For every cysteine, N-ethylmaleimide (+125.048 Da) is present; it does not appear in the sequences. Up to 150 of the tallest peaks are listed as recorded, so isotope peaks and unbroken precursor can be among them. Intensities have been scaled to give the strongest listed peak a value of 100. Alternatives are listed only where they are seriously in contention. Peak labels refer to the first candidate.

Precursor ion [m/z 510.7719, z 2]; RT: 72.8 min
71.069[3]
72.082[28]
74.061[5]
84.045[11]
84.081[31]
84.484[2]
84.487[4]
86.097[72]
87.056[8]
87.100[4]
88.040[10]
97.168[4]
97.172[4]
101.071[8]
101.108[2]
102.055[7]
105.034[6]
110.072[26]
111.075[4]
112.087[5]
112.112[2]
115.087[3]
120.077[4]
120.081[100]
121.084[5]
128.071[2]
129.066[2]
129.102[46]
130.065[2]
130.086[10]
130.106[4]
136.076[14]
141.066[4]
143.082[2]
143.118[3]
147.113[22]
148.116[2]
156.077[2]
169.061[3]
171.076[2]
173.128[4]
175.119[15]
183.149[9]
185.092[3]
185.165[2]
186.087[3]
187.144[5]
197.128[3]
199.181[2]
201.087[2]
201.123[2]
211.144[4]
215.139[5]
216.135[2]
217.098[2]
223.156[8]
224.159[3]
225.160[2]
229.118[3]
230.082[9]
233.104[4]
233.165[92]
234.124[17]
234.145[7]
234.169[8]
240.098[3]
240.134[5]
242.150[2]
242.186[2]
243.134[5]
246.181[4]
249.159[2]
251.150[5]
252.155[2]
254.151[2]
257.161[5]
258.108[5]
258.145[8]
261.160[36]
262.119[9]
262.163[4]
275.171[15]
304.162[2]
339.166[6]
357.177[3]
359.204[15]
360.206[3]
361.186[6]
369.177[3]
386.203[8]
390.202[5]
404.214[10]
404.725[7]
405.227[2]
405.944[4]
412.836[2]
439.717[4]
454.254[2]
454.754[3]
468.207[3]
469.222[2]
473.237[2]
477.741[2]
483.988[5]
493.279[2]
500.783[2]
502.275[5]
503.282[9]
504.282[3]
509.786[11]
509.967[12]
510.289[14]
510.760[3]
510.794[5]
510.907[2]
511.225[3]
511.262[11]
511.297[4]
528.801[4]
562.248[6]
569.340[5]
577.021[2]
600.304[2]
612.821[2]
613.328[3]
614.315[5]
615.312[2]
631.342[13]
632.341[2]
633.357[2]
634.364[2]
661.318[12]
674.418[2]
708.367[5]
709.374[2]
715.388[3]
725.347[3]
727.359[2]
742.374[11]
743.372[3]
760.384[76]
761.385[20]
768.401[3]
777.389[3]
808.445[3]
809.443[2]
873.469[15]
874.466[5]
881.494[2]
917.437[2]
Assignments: y1 = 147.11; y2 = 275.17; y3 = 404.21; y4 = 503.28; y5 = 631.34; y6 = 760.38; y7 = 873.47; b2 = 261.16; b3 = 390.20; y1-H2O = 129.10; y1-NH3 = 130.09; y2-H2O = 257.16; y2-NH3 = 258.15; y3-H2O = 386.20; y5-H2O = 613.33; y5-NH3 = 614.32; y6-H2O = 742.37; b5-NH3 = 600.30; a2 = 233.17; int. VE-CO = 201.12; int. LE-CO = 215.14; int. VE = 229.12; int. EQ-H2O = 240.10; int. LE = 243.13; int. EQ = 258.11; int. EQV-H2O = 339.17; int. EQV = 357.18; imm(V) = 72.08; imm(E-H2O) = 84.05; imm(K-NH3) = 84.08; imm(L/I) = 86.10; imm(Q) = 101.07; imm(K) = 101.11; imm(E) = 102.06; imm(F) = 120.08; imm(L/I) iso1 = 87.10; imm(F) iso1 = 121.08; y1-H2O iso1 = 130.11; y1 iso1 = 148.12; a2 iso1 = 234.17; b2 iso1 = 262.16; y4 iso1 = 504.28; y5 iso1 = 632.34; y6-H2O iso1 = 743.37; y6 iso1 = 761.39; y7 iso1 = 874.47
Putative IDs:
1. FLEQVEQK: confident, 99%
Molecular formula: C46H73N11O15 | Error: +0.5 ppm | Share of listed intensity explained: 61% | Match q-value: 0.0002 | Taxon: Drosophila melanogaster | Measured neutral mass: 1019.529 Da | Residues whose order the peaks leave open: none

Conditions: The sample under study is from Drosophila melanogaster. Experimental condition: strain: S2R+; material: cells; genotype: control knockdown (lacZ dsRNA). Proteins were subjected to digestion with trypsin. The fragmentation method was HCD, and the measurements were made on Q Exactive Plus.